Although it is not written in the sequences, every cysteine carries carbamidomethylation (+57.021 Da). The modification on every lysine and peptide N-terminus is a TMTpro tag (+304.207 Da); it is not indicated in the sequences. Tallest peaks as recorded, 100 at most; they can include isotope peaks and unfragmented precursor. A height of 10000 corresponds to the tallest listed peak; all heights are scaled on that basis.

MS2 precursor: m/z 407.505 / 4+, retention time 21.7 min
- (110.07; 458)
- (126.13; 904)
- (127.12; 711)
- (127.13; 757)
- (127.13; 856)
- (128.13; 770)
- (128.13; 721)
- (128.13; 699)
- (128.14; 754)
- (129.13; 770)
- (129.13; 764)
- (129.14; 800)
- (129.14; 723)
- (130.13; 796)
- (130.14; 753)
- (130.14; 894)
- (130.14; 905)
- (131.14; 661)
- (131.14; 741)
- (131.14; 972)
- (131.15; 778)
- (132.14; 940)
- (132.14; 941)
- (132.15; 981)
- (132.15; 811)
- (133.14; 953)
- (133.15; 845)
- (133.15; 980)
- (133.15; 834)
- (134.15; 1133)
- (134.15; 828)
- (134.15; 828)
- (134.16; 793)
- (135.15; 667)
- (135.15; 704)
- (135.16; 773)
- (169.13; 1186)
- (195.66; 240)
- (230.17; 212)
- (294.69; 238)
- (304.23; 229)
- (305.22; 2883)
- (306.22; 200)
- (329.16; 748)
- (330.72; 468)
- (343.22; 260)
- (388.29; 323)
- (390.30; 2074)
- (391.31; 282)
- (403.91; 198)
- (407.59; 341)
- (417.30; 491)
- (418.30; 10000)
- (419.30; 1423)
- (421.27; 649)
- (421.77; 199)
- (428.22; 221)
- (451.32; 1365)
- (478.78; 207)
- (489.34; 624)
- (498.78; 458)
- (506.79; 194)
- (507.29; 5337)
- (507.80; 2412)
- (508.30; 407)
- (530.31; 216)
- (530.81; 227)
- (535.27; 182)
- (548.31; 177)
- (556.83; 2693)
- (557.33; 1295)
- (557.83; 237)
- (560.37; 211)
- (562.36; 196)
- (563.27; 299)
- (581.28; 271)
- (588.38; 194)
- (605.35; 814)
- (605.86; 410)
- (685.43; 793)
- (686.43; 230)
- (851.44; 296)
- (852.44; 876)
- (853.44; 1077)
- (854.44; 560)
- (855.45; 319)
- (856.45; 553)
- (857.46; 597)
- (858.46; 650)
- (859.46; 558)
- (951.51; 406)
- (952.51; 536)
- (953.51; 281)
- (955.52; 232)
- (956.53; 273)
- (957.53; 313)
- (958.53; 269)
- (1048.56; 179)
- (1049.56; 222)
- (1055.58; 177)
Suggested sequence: LPVGDRPHK (99%)
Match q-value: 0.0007 | Order taken from the database: none
Peak assignments: 110.07 is immonium H, 126.13 is reporter, 127.12 is reporter, 127.13 is reporter, 127.13 is reporter, 128.13 is reporter, 128.13 is reporter, 128.13 is reporter, 128.14 is reporter, 129.13 is reporter, 129.13 is reporter, 129.14 is reporter, 129.14 is reporter, 130.13 is reporter, 130.14 is reporter, 130.14 is reporter, 130.14 is reporter, 131.14 is reporter, 131.14 is reporter, 131.14 is reporter, 131.15 is reporter, 132.14 is reporter, 132.14 is reporter, 132.15 is reporter, 132.15 is reporter, 133.14 is reporter, 133.15 is reporter, 133.15 is reporter, 133.15 is reporter, 134.15 is reporter, 134.15 is reporter, 134.15 is reporter, 134.16 is reporter, 135.15 is reporter, 135.15 is reporter, 135.16 is reporter, 294.69 is y2++, 305.22 is cleaved tag, 306.22 is cleaved tag isotope, 329.16 is internal GDR, 343.22 is y3++, 390.30 is a1, 391.31 is a1 isotope, 403.91 is y8+++, 418.30 is b1, 419.30 is b1 isotope, 421.27 is y4++, 421.77 is y4++ isotope, 428.22 is internal VGDR, 451.32 is y1, 478.78 is y5++, 498.78 is y6-NH3++, 507.29 is y6++, 507.80 is y6++ isotope, 508.30 is y6++ 2nd isotope, 548.31 is y7-NH3++, 556.83 is y7++, 557.33 is y7++ isotope, 557.83 is y7++ 2nd isotope, 588.38 is y2, 605.35 is y8++, 605.86 is y8++ isotope, 685.43 is y3, 686.43 is y3 isotope

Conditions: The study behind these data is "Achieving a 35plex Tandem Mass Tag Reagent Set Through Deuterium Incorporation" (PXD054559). The sample originates from Homo sapiens. Cell lysis in 8 M urea/EPPS, reduction (TCEP), alkylation (iodoacetamide), chloroform-methanol precipitation, Lys-C/trypsin digestion, TMTpro/TMTproD labelling with bridge channel, pooling, Sep-Pak desalting; Orbitrap Exploris 480 / Eclipse LC-MS/MS. Conditions of this sample: material: cells. Digestion: trypsin. The technique used to fragment the peptides was HCD.